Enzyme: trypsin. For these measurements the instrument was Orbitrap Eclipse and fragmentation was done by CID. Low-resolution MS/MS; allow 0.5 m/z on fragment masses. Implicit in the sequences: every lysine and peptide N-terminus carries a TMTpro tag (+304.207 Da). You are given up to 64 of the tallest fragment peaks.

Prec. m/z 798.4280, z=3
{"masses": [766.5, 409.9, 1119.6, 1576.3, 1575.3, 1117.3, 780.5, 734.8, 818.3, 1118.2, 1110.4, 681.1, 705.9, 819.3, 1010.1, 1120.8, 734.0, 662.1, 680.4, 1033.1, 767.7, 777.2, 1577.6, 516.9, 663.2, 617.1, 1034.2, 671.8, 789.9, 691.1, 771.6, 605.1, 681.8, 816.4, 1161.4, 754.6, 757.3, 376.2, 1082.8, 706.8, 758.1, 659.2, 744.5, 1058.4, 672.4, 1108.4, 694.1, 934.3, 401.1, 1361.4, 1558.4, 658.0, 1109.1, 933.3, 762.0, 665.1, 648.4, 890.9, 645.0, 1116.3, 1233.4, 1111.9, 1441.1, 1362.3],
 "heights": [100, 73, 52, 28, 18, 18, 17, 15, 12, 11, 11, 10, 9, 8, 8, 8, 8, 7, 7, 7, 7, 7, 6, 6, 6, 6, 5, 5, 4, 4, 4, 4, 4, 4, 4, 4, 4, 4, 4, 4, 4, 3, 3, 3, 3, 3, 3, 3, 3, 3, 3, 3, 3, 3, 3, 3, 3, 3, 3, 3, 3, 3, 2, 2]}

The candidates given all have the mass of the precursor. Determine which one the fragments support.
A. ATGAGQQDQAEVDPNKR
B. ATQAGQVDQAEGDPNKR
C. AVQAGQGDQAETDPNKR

Final answer: A, ATGAGQQDQAEVDPNKR. Matches (b and y ions) = 14 for A, 9 for B and 10 for C.

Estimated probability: 99%
Assigned peaks: 376.2 (b1); 409.9 (y4++); 605.1 (b4); 662.1 (b5); 681.1 (b11++ or y9++); 818.3 (y4); 933.3 (y5); 1033.1 (b8); 1034.2 (b8 isotope); 1110.4 (b16++); 1361.4 (b11); 1362.3 (b11 isotope); 1575.3 (b13)